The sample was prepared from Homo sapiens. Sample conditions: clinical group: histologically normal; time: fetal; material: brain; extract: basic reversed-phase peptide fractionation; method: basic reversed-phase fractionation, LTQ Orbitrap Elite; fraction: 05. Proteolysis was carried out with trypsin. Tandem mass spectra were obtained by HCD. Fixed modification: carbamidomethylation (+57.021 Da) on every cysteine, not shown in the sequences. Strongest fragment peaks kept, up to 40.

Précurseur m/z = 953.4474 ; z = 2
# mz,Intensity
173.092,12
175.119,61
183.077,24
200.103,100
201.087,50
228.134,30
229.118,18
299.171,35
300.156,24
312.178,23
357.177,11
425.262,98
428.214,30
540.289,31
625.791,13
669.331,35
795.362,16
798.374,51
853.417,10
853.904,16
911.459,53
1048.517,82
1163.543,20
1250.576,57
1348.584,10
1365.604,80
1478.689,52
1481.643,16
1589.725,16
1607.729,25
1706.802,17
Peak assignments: 175.119 y1, 183.077 b2-NH3, 200.103 b2, 228.134 int(QV), 229.118 int(VQ[+0.9840]), 299.171 b3, 312.178 y2, 357.177 int(QVQ[+0.9840]), 425.262 y3, 428.214 b4, 540.289 y4, 625.791 y10++, 669.331 y5, 795.362 y13-H2O++, 798.374 y6, 853.904 y14++, 911.459 y7, 1048.517 y8, 1163.543 y9, 1250.576 y10, 1365.604 y11, 1478.689 y12, 1481.643 b13, 1589.725 y13-H2O, 1607.729 y13, 1706.802 y14
Top hit: AQVQ[+0.9840]LDSDHLEEDIHR
Confidence: 99%
Molecular formula: C79H124N24O31
Mass error: -3.2 ppm
Intensity explained: 90%
Protein match: Neurofilament medium polypeptide (NEFM, P07197)
Protein positions: 169-184
Measured neutral mass: 1904.880 Da
Stretches of unproven order: A1-Q2